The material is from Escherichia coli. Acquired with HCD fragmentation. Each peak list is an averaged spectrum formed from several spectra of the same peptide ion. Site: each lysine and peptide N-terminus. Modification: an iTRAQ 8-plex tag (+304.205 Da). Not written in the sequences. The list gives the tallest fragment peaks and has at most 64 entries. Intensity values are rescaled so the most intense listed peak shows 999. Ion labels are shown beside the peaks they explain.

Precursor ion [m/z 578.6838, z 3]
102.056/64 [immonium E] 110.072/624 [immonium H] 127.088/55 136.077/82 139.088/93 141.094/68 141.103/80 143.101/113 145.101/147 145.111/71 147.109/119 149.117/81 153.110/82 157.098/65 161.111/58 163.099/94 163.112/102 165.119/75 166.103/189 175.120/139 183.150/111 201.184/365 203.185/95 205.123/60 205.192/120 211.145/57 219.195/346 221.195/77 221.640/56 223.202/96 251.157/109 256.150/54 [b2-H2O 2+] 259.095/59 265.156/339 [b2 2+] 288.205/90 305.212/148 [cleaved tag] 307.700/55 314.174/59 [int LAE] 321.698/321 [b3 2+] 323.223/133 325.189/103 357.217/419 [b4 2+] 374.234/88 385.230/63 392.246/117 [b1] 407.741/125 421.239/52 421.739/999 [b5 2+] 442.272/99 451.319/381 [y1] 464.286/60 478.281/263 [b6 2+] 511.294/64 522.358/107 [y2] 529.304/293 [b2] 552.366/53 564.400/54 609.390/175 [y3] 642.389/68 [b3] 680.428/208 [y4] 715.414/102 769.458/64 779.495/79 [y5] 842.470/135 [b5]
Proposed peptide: SHLAELVASAK - 99%
Calculated monoisotopic mass: 1733.0297 Da
Matched intensity: 52%
Protein match: Phenylalanine--tRNA ligase alpha subunit (pheS, P08312)